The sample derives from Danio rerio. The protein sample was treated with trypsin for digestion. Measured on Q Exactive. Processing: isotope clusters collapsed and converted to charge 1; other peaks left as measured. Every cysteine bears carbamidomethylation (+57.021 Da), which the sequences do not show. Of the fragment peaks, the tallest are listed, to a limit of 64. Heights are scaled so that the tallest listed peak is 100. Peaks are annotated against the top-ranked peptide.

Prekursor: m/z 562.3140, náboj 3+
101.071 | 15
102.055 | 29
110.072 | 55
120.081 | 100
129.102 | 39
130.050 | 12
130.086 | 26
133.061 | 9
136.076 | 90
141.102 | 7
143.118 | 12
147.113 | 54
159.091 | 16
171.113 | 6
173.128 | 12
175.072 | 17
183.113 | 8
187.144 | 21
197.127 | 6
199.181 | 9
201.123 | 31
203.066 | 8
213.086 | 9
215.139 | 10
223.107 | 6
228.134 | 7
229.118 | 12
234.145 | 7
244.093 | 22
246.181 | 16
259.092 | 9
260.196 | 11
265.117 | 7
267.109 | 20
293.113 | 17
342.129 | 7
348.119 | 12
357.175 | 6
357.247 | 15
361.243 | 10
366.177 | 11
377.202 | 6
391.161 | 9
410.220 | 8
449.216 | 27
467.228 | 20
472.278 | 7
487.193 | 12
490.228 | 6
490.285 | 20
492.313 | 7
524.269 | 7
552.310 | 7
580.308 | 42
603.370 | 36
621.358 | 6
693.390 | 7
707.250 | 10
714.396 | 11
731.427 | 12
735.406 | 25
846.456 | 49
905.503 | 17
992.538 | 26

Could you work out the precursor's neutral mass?
A neutral mass of 1683.920 Da follows from (m/z − 1.00728) × 3.

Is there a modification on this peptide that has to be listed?
None.

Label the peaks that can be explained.
147.113: y1 | 246.181: y2 | 173.128: y3++ | 492.313: y4 | 621.358: y5 | 735.406: y6 | 905.503: y8 | 992.538: y9 | 267.109: b2 | 366.177: b3 | 467.228: b4 | 580.308: b5 | 693.390: b6 | 129.102: y1-H2O | 130.086: y1-NH3 | 449.216: b4-H2O | 410.220: b8-H2O++ | 524.269: b10-NH3++ | 552.310: a5 | 143.118: internal GL-CO | 171.113: internal GL | 183.113: internal VT-H2O | 187.144: internal TI-CO | 197.127: internal TI-H2O | 201.123: internal VT | 215.139: internal TI | 228.134: internal LN | 229.118: internal EV | 244.093: internal NE | 357.175: internal LNE | 391.161: internal NEF | 490.228: internal NEFV | 102.055: Imm-E | 110.072: Imm-H | 120.081: Imm-F

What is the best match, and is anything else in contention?
HEVTILSGLNEFVVK
How sure: 99%

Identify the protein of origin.
Ubiquitin-conjugating enzyme E2 H (ube2h, Q7ZUF3), residues 23 to 37.

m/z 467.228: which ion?
m/z: 467.228 | Ion: b4 | Description: the first 4 residues (HEVT), charge 1+

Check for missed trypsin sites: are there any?
No, none.